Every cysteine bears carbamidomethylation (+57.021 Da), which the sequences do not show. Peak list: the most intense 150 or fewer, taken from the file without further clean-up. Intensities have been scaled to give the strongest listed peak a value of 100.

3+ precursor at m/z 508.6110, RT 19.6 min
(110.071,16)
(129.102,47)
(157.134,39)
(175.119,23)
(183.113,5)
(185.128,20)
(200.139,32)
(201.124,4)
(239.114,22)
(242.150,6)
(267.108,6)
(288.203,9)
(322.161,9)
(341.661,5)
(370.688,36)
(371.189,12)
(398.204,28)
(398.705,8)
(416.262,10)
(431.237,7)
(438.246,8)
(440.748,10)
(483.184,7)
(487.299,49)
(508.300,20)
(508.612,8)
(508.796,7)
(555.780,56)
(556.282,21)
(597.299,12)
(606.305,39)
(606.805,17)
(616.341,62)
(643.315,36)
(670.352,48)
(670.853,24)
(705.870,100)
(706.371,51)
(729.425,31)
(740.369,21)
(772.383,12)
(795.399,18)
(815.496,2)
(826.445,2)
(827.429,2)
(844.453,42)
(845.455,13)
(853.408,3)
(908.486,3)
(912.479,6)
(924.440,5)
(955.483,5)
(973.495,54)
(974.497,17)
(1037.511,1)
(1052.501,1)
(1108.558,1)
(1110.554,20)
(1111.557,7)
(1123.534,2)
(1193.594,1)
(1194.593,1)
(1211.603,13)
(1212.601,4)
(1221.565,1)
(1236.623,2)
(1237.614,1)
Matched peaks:
705.870 y(12)^2
616.341 y(5)
555.780 y(9)^2
973.495 y(8)
706.371 y(12)^2 13C
487.299 y(4)
670.352 y(11)^2
844.453 y(7)
157.134 a(2)
606.305 y(10)^2
200.139 int. AK
729.425 y(6)
398.204 b(7)^2
670.853 y(11)^2 13C
175.119 y(1)
239.114 int. TH
556.282 y(9)^2 13C
185.128 b(2)
1110.554 y(9)
795.399 b(7)
606.805 y(10)^2 13C
974.497 y(8) 13C
110.071 immonium H
1211.603 y(10)
845.455 y(7) 13C
597.299 y(10)-H2O^2
416.262 y(3)
288.203 y(2)
398.705 b(7)^2 13C
438.246 int. AKTH
508.612 p^3
1111.557 y(9) 13C
483.184 int. THED
267.108 int. HE
242.150 int. QI
955.483 y(8)-H2O
1212.601 y(10) 13C
908.486 b(8)
827.429 y(7)-NH3
826.445 y(7)-H2O
1236.623 b(11)
1193.594 y(10)-H2O
1108.558 b(10)
1194.593 y(10)-H2O 13C
Sequence: IAKTHEDIEAQIR (99%)
Mods: none
Molecular formula: C65H110N20O22
Explained intensity: 79%
Taxon: Homo sapiens
Precursor neutral mass: 1522.811 Da
Order taken from the database: none

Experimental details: Sample species: Homo sapiens. Digestion was done with trypsin. Fragmentation mode: HCD.